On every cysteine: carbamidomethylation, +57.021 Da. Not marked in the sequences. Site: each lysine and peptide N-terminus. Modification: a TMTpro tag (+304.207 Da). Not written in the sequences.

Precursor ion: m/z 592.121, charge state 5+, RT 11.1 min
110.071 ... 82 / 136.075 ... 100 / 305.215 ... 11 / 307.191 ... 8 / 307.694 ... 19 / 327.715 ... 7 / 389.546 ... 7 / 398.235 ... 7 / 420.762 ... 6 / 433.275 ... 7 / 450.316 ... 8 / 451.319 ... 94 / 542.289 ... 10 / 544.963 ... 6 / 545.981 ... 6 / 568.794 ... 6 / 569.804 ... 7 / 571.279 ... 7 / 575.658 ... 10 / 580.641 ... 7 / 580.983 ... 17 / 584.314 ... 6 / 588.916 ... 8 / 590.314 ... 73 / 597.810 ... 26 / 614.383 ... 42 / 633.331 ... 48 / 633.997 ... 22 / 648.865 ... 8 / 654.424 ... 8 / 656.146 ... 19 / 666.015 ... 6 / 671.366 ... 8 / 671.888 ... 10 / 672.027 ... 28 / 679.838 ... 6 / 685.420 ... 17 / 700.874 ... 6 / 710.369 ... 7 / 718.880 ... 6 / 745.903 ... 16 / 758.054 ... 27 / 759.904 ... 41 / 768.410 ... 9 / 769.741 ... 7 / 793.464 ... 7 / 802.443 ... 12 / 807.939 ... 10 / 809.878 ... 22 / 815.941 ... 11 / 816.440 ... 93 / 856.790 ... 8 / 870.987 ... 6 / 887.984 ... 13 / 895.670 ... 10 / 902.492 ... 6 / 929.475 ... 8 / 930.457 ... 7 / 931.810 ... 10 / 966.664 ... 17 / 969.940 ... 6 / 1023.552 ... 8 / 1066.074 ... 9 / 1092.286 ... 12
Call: LVHWCHGAPGVIHMLMQAYK, confident, 99%
Explained intensity: 62% | Bond coverage: 12 of 19 | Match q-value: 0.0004 | Order not shown by the fragments: L1-H3, C5-G7, P9-G10, L15-Q17
Fragment assignments:
y(1)	451.319
y(2)	614.383
y(2)²⁺	307.694
y(3)	685.420
b(3)	654.424
b(3)²⁺	327.715
b(4)²⁺	420.762
b(7)²⁺	597.810
b(8)²⁺	633.331
b(10)²⁺	710.369
b(11)²⁺	759.904
b(12)²⁺	816.440
b(13)³⁺	590.314
b(14)³⁺	633.997
b(17)³⁺	758.054
immonium H	110.071
immonium Y	136.075
cleaved tag	305.215

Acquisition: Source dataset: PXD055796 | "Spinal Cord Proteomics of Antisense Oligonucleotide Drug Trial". Organism of origin: Homo sapiens. Sample details: run type: fraction series; material: spinal cord tissue; extract: high-pH reversed-phase peptide fraction; fraction: 60. The peptides come from proteins digested with trypsin. Acquired on Orbitrap Astral with HCD.